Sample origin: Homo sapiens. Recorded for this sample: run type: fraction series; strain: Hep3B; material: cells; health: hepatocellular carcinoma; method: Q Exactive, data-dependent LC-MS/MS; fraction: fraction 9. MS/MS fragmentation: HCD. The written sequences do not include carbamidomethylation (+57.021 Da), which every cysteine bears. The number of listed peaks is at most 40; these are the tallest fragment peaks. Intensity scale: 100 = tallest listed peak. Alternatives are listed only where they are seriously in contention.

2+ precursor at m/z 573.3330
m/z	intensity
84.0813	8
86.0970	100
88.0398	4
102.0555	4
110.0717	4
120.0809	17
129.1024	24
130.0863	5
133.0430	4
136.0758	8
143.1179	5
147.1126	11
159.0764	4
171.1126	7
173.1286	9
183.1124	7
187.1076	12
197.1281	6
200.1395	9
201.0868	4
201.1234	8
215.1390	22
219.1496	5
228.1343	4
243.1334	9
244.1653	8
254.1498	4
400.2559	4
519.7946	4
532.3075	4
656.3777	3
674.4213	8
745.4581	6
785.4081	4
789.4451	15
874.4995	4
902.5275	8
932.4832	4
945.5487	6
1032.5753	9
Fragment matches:
| m/z | ion |
|---|---|
| 86.10 | L/I immonium |
| 129.10 | y1-H2O |
| 120.08 | F immonium |
| 147.11 | y1 |
| 200.14 | y2-H2O |
| 173.13 | a2 |
| 1032.58 | y10 |
| 201.12 | b2 |
| 674.42 | y6 |
| 84.08 | K-NH3 immonium |
| 244.17 | a3 |
| 183.11 | b2-H2O |
| 197.13 | internal-PV |
| 945.55 | y9 |
| 745.46 | y7 |
| 130.09 | y1-NH3 |
| 159.08 | internal-SA |
| 102.06 | E immonium |
| 874.50 | y8 |
| 201.09 | internal-AE |
| 254.15 | b3-H2O |
Assignment: ISAEAPVLFAK
Estimated confidence: 99%
Lower-ranked matches: none
Mods: none | Elemental formula: C54H88N12O15 | Backbone bonds with an ion: 6 of 10 | Taxon: Homo sapiens | Precursor neutral mass: 1144.651 Da | Order taken from the database: P6-A10